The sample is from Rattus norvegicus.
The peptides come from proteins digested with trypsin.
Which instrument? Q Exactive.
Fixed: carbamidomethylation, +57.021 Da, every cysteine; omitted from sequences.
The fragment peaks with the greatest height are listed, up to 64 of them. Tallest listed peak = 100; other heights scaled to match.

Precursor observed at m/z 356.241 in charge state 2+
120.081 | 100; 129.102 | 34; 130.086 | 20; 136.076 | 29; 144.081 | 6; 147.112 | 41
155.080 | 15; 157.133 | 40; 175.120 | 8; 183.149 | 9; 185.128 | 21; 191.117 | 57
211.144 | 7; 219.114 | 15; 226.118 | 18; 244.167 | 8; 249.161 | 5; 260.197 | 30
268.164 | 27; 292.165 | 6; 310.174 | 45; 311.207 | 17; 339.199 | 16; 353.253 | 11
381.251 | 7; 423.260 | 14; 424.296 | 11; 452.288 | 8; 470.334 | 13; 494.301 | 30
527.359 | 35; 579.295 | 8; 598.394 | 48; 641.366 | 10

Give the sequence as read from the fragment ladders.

Taking the precursor at m/z 356.241 with its charge of 2+, we get a neutral mass of 710.467 Da.

y-ion ladder, read starting at the C-terminus, from H2O plus a proton (19.018):
y1 147.112: +128.094 = K
y2 260.197: +113.085 = L/I
y4 470.334: +210.137 = possibly L/I + P (order not shown)
y5 527.359: +57.025 = G
y6 598.394: +71.035 = A
Intact peptide (MH+) less the final y ion: 113.08 = L/I

b fragments, read from the N-terminus, starting with one proton (1.007):
b2 185.128: +184.121 = possibly A + L/I (order not shown)
b4 339.199: +154.071 = possibly G + P (order not shown)
b5 452.288: +113.089 = L/I
(MH+ - H2O) less the final b ion: 241.18 = possibly K + L/I (order not shown)

Given the precursor mass, the b ion at 339.199 and the y ion at 470.334 break bonds that are 97.05 apart: P

The peptide that matches is LAGPLLK, with a calculated mass of 710.469 Da. The mass differences alone cannot distinguish L from I.

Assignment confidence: 99%
Peak identities:
- 129.102: y1-H2O
- 130.086: y1-NH3
- 147.112: y1
- 157.133: a2
- 185.128: b2
- 226.118: int AGP
- 260.197: y2
- 268.164: int GPL
- 311.207: a4
- 339.199: b4
- 381.251: int GPLL
- 424.296: a5
- 452.288: b5
- 470.334: y4
- 527.359: y5
- 598.394: y6